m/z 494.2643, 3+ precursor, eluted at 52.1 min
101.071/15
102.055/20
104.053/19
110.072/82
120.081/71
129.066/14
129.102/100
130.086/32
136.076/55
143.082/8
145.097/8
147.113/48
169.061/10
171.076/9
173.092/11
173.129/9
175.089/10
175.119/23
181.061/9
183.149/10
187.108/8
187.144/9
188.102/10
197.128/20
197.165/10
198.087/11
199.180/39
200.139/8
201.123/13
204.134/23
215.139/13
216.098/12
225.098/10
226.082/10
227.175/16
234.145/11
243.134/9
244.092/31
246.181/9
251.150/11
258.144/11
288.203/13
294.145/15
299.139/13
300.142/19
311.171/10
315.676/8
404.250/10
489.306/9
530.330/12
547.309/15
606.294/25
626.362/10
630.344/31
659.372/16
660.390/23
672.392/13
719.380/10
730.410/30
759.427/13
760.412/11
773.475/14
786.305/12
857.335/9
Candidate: QNIEQEIHTAIGK
Posterior probability: 0.90
Modifications: none; Calculated mass: 1479.7682 Da; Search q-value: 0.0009; Protein's organism: Drosophila melanogaster; Neutral mass: 1479.771 Da
Fragment assignments: y1-H2O (129.10), Imm-H (110.07), y1 (147.11), y1-NH3 (130.09), y2 (204.13), Imm-E (102.06), a1 (101.07), b2-H2O (225.10), b2-NH3 (226.08), y6 (626.36), y5 (489.31), y2-NH3 (187.11)

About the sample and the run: Sampled organism(s): Drosophila melanogaster. Protease used: trypsin. Fragmentation: HCD; instrument: Q Exactive.